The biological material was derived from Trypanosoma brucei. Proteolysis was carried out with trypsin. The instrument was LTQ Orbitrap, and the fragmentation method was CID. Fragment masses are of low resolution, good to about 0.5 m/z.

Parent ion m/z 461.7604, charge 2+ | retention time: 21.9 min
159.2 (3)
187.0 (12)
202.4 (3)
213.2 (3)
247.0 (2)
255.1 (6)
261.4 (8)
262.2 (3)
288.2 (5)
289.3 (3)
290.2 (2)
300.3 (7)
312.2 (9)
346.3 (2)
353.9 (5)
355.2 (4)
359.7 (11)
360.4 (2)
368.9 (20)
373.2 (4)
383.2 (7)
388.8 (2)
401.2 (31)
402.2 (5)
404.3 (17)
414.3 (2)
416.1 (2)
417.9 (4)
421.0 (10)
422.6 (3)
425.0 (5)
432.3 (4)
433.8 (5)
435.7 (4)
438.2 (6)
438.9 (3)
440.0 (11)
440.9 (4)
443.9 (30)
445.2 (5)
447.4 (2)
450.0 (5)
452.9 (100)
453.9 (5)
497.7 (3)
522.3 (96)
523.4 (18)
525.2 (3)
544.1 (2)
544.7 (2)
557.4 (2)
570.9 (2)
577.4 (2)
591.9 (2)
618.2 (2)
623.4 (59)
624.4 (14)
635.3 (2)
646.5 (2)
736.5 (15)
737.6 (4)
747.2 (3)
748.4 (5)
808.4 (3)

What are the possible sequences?
DALTPHLR [near certain]

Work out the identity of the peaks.
y(2) 288.2 | y(4) 522.3 | y(5) 623.4 | y(5)²⁺ 312.2 | y(6) 736.5 | y(6)²⁺ 368.9 | y(7)²⁺ 404.3 | b(2) 187.0 | b(3) 300.3 | b(4) 401.2 | b(6) 635.3 | b(7) 748.4 | y(6)-H2O²⁺ 359.7 | b(4)-H2O 383.2 | a(2) 159.2 | prec-H2O²⁺ 452.9 | b(4) isotope 402.2 | y(4) isotope 523.4 | y(5) isotope 624.4 | y(6) isotope 737.6

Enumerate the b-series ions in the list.
b2, b3, b4, b6 and b7.